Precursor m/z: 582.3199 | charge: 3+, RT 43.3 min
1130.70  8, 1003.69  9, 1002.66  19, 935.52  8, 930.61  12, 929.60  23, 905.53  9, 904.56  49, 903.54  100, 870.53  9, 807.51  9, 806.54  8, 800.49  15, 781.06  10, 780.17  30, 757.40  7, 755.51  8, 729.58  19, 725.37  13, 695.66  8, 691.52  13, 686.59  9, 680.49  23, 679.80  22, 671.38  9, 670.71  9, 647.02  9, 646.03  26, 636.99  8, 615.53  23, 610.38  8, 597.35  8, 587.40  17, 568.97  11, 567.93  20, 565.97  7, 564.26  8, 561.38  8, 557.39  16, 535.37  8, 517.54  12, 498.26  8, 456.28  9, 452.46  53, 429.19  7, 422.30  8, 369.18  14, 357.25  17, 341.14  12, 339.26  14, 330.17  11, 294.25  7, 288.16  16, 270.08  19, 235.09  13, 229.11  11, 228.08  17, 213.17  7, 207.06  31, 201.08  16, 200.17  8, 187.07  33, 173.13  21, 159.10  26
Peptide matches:
1. GETVEVQVPDGVLKFK: very strong, 99%
Bonds covered: 12 of 15; Protein's organism: Ruminiclostridium cellulolyticum
Matched peaks: 294.25: y2, 422.30: y3, 535.37: y4, 691.52: y6, 806.54: y7, 903.54: y8, 452.46: y8(2+), 1002.66: y9, 1130.70: y10, 565.97: y10(2+), 615.53: y11(2+), 679.80: y12(2+), 729.58: y13(2+), 780.17: y14(2+), 187.07: b2, 288.16: b3, 270.08: b3-18, 369.18: b4-18, 498.26: b5-18, 725.37: b7-18, 159.10: a2, 904.56: y8+i, 1003.69: y9+i

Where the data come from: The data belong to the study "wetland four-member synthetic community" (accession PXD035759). Experimental condition: organism: Ruminiclostridium cellulolyticum + Desulfovibrio vulgaris + Methanospirillum hungatei + Methanosaeta concilii; strain: H10 + Hildenborough + JF-1 + GP6; material: cells (quad-culture cell pellet); medium: modified VM medium with 10 g/L cellulose. The peptides come from proteins digested with trypsin. Run on LTQ Orbitrap Elite, fragmented with HCD. The fragment scans are low resolution (about ±0.5 m/z).